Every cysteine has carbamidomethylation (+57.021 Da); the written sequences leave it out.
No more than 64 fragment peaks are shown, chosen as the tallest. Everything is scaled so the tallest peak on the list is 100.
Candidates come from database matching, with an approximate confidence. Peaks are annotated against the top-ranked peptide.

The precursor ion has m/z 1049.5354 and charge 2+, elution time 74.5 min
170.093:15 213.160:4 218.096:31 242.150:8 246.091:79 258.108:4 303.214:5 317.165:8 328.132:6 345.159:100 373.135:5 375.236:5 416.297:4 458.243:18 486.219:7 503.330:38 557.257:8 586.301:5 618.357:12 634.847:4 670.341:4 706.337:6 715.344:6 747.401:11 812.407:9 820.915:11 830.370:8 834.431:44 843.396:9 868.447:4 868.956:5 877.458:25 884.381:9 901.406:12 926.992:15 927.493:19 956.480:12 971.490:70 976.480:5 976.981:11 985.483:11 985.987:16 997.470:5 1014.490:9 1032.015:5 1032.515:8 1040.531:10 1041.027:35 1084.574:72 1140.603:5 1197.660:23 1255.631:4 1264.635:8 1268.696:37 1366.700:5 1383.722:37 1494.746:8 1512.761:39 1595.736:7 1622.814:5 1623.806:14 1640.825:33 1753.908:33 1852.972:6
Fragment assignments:
303.21	y2
416.30	y3
503.33	y4
618.36	y5
747.40	y6
834.43	y7
971.49	y8
1084.57	y9
1197.66	y10
1268.70	y11
634.85	y11^2
1383.72	y12
1512.76	y13
1640.83	y14
820.92	y14^2
1753.91	y15
877.46	y15^2
1852.97	y16
926.99	y16^2
246.09	b2
345.16	b3
458.24	b4
586.30	b5
715.34	b6
830.37	b7
901.41	b8
1014.49	b9
1264.64	b11
1595.74	b14
976.48	b17^2
1366.70	y12-NH3
1494.75	y13-H2O
1622.81	y14-H2O
1623.81	y14-NH3
812.41	y14-NH3^2
868.45	y15-H2O^2
328.13	b3-NH3
884.38	b8-NH3
997.47	b9-NH3
218.10	a2
317.17	a3
1040.53	precursor-H2O^2
1041.03	precursor-NH3^2
213.16	internal VL
242.15	internal LQ
258.11	internal QE
373.14	internal QED
486.22	internal LQED
868.96	y15-H2O^2 isotope
927.49	y16^2 isotope
976.98	b17^2 isotope
Match: NMVLQEDAILHSEDSLRK
Certainty: very high
Not ruled out: none
Mods: none
Calculated monoisotopic mass: 2097.0525 Da
Mass error: +1.8 ppm
Bond coverage: 16 of 17
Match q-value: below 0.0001
Protein: BLOC-1-related complex subunit 7 (Borcs7, Q9CRC6)
Protein's organism: Mus musculus
Precursor neutral mass: 2097.056 Da

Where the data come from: Derived from Mus musculus. Anti-Flag immunoprecipitation eluates from Min6 cells were reduced with DTT, alkylated with iodoacetamide, digested with trypsin on 10 kDa filters (FASP), desalted on StageTips, and analysed by shotgun LC-MS/MS on an Orbitrap Fusion Lumos. Recorded for this sample: strain: Min6; material: pancreatic beta cell line cells; treatment: anti-Flag pull-down; extract: Flag immunoprecipitation eluate. Cleaved with trypsin. MS2 spectra: HCD, acquired on Orbitrap Fusion Lumos.